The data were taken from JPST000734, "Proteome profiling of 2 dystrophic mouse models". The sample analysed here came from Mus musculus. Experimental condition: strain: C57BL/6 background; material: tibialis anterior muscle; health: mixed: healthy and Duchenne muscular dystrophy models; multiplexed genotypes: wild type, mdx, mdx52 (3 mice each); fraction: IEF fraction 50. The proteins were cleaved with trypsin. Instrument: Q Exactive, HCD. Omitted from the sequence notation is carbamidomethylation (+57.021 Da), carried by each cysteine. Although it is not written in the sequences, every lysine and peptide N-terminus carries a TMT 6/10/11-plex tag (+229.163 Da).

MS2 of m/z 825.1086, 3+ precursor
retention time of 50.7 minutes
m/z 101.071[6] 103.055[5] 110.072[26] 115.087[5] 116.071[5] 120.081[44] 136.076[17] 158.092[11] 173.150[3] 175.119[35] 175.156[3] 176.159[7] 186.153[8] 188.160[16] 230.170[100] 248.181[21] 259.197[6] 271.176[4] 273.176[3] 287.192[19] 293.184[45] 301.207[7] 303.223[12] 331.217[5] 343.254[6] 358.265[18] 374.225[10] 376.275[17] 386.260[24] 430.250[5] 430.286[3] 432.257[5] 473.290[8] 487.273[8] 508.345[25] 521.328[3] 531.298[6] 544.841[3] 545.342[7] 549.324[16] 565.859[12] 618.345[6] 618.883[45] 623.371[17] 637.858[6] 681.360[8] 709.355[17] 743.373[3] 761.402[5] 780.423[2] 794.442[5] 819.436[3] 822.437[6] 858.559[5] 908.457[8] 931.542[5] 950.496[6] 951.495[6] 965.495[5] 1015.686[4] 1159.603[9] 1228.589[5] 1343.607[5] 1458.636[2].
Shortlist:
1. GVYCLQYDDDKIISGLR | 99%
PTMs: only the fixed ones
Monoisotopic mass: 2472.3088 Da
Mass error: -2.0 ppm
Explained intensity: 52%
Bonds covered: 13 of 16
From protein: F-box/WD repeat-containing protein 11 (Fbxw11, Q5SRY7)
Protein positions: 242-258
Protein's organism: Mus musculus
Measured neutral mass: 2472.304 Da
Peak identities:
| m/z | ion |
|---|---|
| 230.170 | whole tag |
| 175.119 | y1 |
| 508.345 | y7(2+) |
| 386.260 | b2 |
| 287.192 | b1 |
| 358.265 | a2 |
| 709.355 | b4 |
| 136.076 | immonium Y |
| 623.371 | y9(2+) |
| 549.324 | b3 |
| 565.859 | y8(2+) |
| 158.092 | y1-17 |
| 908.457 | b11(2+) |
| 681.360 | a4 |
| 545.342 | y5 |
| 101.071 | immonium Q |
| 822.437 | b5 |
| 259.197 | a1 |
| 951.495 | b6 M+1 |
| 950.496 | b6 |
| 432.257 | y4 |
| 1228.589 | b8 |
| 794.442 | a5 |
| 1343.607 | b9 |
| 271.176 | y2-17 |
| 1015.686 | y7 |
| 521.328 | a3 |
| 273.176 | y5(2+) |
| 819.436 | p-17(3+) |
| 1458.636 | b10 |